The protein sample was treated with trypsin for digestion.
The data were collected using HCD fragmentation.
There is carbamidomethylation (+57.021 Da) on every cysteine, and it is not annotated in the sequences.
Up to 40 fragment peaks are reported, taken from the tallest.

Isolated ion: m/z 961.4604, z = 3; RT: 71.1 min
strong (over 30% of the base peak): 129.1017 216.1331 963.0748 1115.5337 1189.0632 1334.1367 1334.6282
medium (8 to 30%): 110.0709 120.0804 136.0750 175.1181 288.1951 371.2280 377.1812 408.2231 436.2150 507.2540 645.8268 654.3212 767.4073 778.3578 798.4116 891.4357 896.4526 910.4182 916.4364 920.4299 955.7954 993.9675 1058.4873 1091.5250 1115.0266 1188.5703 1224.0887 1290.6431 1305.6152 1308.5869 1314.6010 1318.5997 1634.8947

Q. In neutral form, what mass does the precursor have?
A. Evaluating 3 × (m/z − 1.00728) gives 2881.359 Da.

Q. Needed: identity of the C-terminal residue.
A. R = arginine.

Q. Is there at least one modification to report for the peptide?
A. No reportable modification.

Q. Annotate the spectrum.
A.
mz,ion
1334.6282,y23^2 iso1
1189.0632,y20^2 iso1
1115.5337,y19^2 iso1
216.1331,b2
1334.1367,y23^2
1058.4873,y18^2
1188.5703,y20^2
1091.5250,y9
1224.0887,y21^2
1115.0266,y19^2
778.3578,y6
175.1181,y1
955.7954,precursor-17^3
891.4357,y7
993.9675,y17^2
654.3212,b6
120.0804,F immonium
767.4073,b7
920.4299,y16^2
645.8268,y11^2
507.2540,b5
436.2150,b4
136.0750,Y immonium
896.4526,b8
1290.6431,y11
408.2231,a4
1305.6152,y22^2

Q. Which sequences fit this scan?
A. SKGYAFIEFASFEDAKEALNSCNKR (near certain)

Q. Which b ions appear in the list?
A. b2, b4, b5, b6, b7 and b8.